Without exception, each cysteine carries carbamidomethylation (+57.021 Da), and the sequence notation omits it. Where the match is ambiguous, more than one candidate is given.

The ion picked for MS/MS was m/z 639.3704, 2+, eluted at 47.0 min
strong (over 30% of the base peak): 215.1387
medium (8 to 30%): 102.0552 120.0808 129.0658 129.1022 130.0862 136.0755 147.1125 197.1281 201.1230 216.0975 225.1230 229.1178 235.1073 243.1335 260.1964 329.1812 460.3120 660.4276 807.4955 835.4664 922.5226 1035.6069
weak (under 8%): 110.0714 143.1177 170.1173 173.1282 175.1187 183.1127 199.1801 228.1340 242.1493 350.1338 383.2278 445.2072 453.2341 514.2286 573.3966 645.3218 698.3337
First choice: EIIDFSLSLIK
P(correct): 99%
Other possibilities: nothing close
Calculated mass: 1276.7279 Da | Precursor mass error: -1.3 ppm | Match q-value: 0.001 | Taxon: Acetivibrio thermocellus | Neutral mass: 1276.726 Da
Fragment ions:
215.14  a2
243.13  b2
922.52  y8
229.12  int ID
120.08  imm. F
807.50  y7
147.11  y1
1035.61  y9
201.12  int SL
660.43  y6
129.10  y1-H2O
460.31  y4
102.06  a1
130.09  y1-NH3
260.20  y2
225.12  b2-H2O
235.11  int FS
573.40  y5
350.13  int DFS
173.13  int SL-CO
453.23  b4-H2O
183.11  int SL-H2O

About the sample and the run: Conditions of this sample: organism: SEM1b microbial consortium (Ruminiclostridium thermocellum, Coprothermobacter proteolyticus, Methanothermobacter thermautotrophicus and others); material: cells from culture; medium: spruce cellulose medium; time: 18 h. The protease used was trypsin. Spectra were recorded on Q Exactive using HCD fragmentation.